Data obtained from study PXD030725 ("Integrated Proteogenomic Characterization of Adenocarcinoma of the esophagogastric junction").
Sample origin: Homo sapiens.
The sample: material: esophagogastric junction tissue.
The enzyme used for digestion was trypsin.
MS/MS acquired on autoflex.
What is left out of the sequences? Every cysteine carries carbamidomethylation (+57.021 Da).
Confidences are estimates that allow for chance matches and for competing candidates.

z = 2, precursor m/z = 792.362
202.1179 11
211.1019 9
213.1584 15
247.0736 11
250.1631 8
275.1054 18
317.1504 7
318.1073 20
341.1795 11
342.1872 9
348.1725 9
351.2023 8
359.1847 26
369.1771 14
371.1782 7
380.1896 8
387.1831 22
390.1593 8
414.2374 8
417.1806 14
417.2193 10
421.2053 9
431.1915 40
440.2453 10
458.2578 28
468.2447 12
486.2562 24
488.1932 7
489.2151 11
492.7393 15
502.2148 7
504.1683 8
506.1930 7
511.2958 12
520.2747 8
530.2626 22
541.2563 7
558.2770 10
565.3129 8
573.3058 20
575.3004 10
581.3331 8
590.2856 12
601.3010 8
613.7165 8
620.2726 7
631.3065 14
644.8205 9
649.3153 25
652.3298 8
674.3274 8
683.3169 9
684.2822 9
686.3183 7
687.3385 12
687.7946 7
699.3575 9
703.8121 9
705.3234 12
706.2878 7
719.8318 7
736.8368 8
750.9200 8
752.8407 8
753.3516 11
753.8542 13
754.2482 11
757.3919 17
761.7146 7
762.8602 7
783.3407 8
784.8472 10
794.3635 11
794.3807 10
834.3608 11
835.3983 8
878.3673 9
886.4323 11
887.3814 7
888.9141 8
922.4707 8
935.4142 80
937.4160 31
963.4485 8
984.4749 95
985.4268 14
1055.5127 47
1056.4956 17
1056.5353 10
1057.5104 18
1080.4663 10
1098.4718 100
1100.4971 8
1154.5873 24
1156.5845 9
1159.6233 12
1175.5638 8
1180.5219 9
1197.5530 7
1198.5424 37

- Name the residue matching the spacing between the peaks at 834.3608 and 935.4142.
  A difference of 101.0534 is observed; it matches threonine (T), residue mass 101.0477.

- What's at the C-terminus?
  Lysine, i.e. K.

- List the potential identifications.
  ESGLVYTEDEWQK
Assignment confidence: 99%

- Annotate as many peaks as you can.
  369.1771	b(4)-H2O
387.1831	b(4)
458.2578	a(5)
468.2447	b(5)-H2O
486.2562	b(5)
590.2856	y(4)
631.3065	b(6)-H2O
649.3153	b(6)
705.3234	y(5)
834.3608	y(6)
935.4142	y(7)
1080.4663	y(8)-H2O
1098.4718	y(8)
1180.5219	y(9)-NH3
1197.5530	y(9)

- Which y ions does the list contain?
  y4, y5, y6, y7, y8 and y9.

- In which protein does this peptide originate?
  OTU domain-containing protein 7B (OTUD7B, Q6GQQ9), residues 244 to 256.